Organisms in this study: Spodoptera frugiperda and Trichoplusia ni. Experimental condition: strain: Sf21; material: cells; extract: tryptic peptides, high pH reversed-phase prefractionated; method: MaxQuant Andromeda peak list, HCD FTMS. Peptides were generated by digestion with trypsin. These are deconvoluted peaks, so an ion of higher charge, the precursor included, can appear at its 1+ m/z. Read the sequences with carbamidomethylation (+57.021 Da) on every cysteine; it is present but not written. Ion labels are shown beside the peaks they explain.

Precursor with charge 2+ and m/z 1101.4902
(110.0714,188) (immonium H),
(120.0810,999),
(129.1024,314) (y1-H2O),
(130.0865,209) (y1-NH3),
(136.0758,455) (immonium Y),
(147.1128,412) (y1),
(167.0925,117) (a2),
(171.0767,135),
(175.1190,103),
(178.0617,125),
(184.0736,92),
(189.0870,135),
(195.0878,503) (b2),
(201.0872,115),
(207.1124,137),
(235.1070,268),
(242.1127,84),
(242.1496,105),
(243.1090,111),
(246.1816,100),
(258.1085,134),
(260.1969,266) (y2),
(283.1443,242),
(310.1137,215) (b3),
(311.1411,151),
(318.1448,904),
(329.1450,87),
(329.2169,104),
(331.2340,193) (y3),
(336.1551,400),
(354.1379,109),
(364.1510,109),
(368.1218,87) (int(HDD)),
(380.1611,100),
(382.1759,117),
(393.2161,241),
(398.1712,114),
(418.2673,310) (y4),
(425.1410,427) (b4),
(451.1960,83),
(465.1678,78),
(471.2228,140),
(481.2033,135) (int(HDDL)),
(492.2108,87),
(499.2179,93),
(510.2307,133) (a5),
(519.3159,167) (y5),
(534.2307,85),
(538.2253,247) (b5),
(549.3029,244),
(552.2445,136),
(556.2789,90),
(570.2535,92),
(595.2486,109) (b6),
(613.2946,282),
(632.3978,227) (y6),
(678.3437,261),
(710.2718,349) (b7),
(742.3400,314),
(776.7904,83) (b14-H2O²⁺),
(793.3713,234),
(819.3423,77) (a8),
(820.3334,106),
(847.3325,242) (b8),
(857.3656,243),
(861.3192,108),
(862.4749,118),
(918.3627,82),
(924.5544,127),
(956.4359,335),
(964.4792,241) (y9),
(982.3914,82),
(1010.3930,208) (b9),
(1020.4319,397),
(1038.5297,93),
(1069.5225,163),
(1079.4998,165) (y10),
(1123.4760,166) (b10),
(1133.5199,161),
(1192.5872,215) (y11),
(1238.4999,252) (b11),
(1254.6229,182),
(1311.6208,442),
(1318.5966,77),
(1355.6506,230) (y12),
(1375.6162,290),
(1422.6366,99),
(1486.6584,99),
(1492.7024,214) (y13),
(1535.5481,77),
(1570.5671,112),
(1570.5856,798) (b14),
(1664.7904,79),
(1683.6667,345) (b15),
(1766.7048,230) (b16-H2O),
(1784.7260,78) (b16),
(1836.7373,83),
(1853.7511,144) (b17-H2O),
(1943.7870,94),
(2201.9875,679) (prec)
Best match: GHDDLGDHYLDCGDLTSALK [99%]
PTMs: only the fixed ones
Error: -1.7 ppm
Explained intensity: 46%
Bond coverage: 16 of 19
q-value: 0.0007
Observed mass: 2200.966 Da
Stretches of unproven order: G1-H2, C12-D14